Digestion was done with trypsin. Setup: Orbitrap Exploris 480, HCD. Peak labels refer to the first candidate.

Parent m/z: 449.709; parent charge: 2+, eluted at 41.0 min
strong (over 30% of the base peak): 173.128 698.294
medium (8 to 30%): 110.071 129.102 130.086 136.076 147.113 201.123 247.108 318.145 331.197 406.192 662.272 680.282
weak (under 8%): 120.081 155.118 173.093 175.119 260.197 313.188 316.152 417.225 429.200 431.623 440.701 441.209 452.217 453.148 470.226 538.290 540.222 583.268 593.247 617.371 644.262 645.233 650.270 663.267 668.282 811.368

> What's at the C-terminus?
R, that is, arginine.

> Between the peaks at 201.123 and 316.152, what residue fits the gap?
The distance between the peaks is 115.029, which fits the residue mass of aspartate (D), 115.027.

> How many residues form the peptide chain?
7 residues long.

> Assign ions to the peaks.
175.119: y1 +R; 583.268: y4 +MYN; 698.294: y5 +D; 201.123: b2 +LS; 316.152: b3 +D; 680.282: y5-H2O; 173.128: a2; 440.701: parent-H2O²⁺; 136.076: imm Y

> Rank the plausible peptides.
  LSDMYNR - strong

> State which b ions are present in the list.
b2 and b3.